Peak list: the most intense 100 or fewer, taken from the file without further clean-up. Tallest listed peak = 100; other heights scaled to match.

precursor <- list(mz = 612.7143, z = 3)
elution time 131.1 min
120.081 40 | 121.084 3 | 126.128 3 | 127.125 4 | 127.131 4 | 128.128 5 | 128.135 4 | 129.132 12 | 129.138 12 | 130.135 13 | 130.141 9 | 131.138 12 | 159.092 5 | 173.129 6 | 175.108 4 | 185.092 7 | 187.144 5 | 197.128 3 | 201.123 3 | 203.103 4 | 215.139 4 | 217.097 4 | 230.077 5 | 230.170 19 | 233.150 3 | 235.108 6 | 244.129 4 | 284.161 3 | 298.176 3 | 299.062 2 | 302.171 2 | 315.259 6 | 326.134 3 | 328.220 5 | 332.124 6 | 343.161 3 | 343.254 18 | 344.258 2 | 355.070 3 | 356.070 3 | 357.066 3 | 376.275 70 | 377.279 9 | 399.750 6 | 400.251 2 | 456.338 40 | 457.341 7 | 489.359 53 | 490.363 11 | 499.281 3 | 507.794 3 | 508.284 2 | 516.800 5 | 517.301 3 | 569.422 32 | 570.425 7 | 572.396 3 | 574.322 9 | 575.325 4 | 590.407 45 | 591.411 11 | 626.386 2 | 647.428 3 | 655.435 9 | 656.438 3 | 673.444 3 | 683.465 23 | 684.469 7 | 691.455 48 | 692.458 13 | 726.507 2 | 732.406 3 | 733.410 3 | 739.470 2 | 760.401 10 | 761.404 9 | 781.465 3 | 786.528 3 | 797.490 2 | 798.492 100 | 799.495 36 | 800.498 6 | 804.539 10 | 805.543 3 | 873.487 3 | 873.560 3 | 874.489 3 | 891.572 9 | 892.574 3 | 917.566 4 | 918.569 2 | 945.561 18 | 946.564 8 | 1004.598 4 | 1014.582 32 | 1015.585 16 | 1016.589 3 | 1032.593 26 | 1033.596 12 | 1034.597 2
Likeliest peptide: [TMT6plex]-IILNDFSLTTLK[TMT6plex] - 99%
Modifications: a TMT 6/10/11-plex tag on the N-terminus and a TMT 6/10/11-plex tag on K12
Chemical formula: C80[13C]8H148N16[15N]2O23
Theoretical neutral mass: 1835.1174 Da
Explained intensity: 88%
Backbone bonds with an ion: 11 of 11
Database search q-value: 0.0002
Protein's organism: Drosophila melanogaster
Neutral mass: 1835.121 Da
Peak labels: 376.275 = y1; 489.359 = y2; 590.407 = y3; 691.455 = y4; 804.539 = y5; 891.572 = y6; 343.254 = b1; 456.338 = b2; 569.422 = b3; 683.465 = b4; 798.492 = b5; 945.561 = b6; 1032.593 = b7; 572.396 = y3-H2O; 673.444 = y4-H2O; 786.528 = y5-H2O; 873.560 = y6-H2O; 781.465 = b5-NH3; 1014.582 = b7-H2O; 315.259 = a1; 917.566 = a6; 1004.598 = a7; 918.569 = precursor^2; 173.129 = SL-CO internal; 175.108 = TT-CO internal; 185.092 = TT-H2O internal; 187.144 = LT-CO internal; 197.128 = LT-H2O internal; 201.123 = SL internal; 203.103 = TT internal; 215.139 = LT internal; 217.097 = FS-H2O internal; 230.077 = ND internal; 235.108 = FS internal; 284.161 = SLT-H2O internal; 302.171 = SLT internal; 343.161 = LND internal; 120.081 = Imm-F; 230.170 = whole tag; 126.128 = tag reporter; 127.125 = tag reporter; 127.131 = tag reporter; 128.128 = tag reporter; 128.135 = tag reporter; 129.132 = tag reporter; 129.138 = tag reporter; 130.135 = tag reporter; 130.141 = tag reporter; 131.138 = tag reporter; 121.084 = Imm-F+i; 344.258 = b1+i; 377.279 = y1+i; 457.341 = b2+i; 490.363 = y2+i; 570.425 = b3+i; 591.411 = y3+i; 684.469 = b4+i; 692.458 = y4+i; 799.495 = b5+i; 800.498 = b5+2i; 805.543 = y5+i; 892.574 = y6+i; 946.564 = b6+i; 1015.585 = b7-H2O+i; 1016.589 = b7-H2O+2i; 1033.596 = b7+i; 1034.597 = b7+2i

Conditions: Biological source: Drosophila melanogaster. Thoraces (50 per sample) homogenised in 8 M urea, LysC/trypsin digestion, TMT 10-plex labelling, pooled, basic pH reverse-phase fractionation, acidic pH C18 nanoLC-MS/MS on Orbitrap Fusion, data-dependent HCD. Sample conditions: run type: fraction series; strain: w1118; material: thorax (skeletal muscle), male; mixed conditions: age 1 week and 8 weeks; fraction: 15. The digest was prepared with trypsin. Fragmentation: HCD; instrument: Orbitrap Fusion.